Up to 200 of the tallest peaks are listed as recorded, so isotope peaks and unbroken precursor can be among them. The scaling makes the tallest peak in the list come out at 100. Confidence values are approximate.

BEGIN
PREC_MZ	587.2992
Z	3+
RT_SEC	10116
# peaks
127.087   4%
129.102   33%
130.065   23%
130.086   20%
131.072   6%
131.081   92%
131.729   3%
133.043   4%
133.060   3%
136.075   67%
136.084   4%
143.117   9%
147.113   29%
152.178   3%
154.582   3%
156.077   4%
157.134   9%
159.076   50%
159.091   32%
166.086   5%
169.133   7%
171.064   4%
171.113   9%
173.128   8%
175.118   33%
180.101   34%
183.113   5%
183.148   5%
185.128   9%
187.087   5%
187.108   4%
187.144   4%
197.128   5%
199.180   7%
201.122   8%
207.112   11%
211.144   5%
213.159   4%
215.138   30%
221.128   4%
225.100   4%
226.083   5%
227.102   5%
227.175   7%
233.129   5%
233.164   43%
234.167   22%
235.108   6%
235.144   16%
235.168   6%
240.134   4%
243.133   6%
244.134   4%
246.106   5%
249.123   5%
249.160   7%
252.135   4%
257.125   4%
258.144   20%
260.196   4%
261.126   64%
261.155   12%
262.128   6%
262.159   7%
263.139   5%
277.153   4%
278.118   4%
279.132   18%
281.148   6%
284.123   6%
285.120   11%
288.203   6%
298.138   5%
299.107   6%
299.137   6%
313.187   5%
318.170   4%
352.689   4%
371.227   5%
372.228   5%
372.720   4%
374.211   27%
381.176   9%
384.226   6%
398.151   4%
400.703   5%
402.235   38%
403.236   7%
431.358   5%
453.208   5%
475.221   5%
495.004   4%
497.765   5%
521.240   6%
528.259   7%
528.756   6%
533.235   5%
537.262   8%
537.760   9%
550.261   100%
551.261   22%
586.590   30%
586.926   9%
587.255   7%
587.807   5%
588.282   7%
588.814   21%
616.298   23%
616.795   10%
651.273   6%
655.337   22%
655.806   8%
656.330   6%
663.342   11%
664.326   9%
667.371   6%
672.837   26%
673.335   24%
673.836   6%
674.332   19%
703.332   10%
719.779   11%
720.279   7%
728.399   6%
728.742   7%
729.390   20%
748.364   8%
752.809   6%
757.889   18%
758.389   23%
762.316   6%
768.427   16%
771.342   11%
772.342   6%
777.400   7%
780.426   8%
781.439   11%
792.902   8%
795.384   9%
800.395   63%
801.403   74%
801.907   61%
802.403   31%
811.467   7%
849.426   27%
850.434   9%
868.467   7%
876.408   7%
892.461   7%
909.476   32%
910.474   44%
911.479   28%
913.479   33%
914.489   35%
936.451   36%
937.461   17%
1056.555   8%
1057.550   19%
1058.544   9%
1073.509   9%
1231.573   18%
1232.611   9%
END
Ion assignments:
a2: 131.081
imm. Y: 136.075
b2: 159.076
imm. W: 159.091
y1: 175.118
int SGL-H2O: 240.134
b3: 246.106
int SGL: 258.144
b4-H2O: 285.120
int SGLL: 371.227
y3: 453.208
y8-H2O²⁺: 528.259
y8-H2O²⁺ M+1: 528.756
y4-NH3: 533.235
y8²⁺: 537.262
y8²⁺ M+1: 537.760
y4: 550.261
y4 M+1: 551.261
y10²⁺: 616.298
y10²⁺ M+1: 616.795
y5: 663.342
y11-NH3²⁺: 664.326
y11²⁺: 672.837
y11²⁺ M+1: 673.335
y11²⁺ M+2: 673.836
y12²⁺: 729.390
y13²⁺: 757.889
y13²⁺ M+1: 758.389
y14-NH3²⁺: 792.902
y14²⁺: 801.403
y14²⁺ M+1: 801.907
y14²⁺ M+2: 802.403
y6: 849.426
y6 M+1: 850.434
y7: 936.451
y7 M+1: 937.461
y8: 1073.509
y10: 1231.573
Assignment: SASGLLGTHSWLPYDR
Conf.: confident
Calculated monoisotopic mass: 1758.8689 Da
Precursor mass error: +3.9 ppm
Share of listed intensity explained: 41%
Protein: Neurobeachin-like protein 2 (NBEAL2, Q6ZNJ1)
Species: Homo sapiens

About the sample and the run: Sample source (organism): Homo sapiens. Frag. method: HCD.